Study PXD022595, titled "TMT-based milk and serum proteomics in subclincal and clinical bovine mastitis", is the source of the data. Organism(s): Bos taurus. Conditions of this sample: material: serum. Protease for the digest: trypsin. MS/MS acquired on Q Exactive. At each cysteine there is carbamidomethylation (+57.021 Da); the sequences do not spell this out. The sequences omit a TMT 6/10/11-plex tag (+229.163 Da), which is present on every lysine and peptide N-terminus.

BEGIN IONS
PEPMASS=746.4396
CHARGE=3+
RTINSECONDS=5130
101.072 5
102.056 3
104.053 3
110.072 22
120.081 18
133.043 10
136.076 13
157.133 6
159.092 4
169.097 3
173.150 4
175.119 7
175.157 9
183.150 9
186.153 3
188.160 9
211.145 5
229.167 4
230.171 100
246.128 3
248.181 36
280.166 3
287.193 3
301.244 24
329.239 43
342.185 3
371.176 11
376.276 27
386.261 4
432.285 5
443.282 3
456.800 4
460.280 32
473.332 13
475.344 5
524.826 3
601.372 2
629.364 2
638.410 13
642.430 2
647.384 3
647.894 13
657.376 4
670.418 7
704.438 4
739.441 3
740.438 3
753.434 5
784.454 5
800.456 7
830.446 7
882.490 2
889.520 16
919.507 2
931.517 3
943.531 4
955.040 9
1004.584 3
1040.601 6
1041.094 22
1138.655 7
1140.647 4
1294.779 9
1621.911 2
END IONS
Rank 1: VMPICLPSKDYVK
Reliability: 99%
Molecular formula: C94[13C]12H176N19[15N]3O25S2
Calculated mass: 2236.2932 Da
Precursor mass error: +1.7 ppm
Cleavages seen: 9 of 12
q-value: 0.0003
Organism: Bos taurus
Neutral mass: 2236.297 Da
Identified fragments: y1 (376.28); y2 (475.34); y3 (638.41); y4 (753.43); y7 (1294.78); y7++ (647.89); y8++ (704.44); y9++ (784.45); y11++ (889.52); y12++ (955.04); b1 (329.24); b2 (460.28); b4 (670.42); b5 (830.45); b6 (943.53); b10++ (800.46); b12++ (931.52); a1 (301.24); a2 (432.29); prec-H2O+++ (740.44); internal PI-CO (183.15); internal PI (211.15); internal MPI (342.19); internal PIC (371.18); internal PSKD (657.38); internal PSKDYV (919.51); Imm-M (104.05); Imm-C(cam) (133.04); Imm-Y (136.08); cleaved tag (230.17)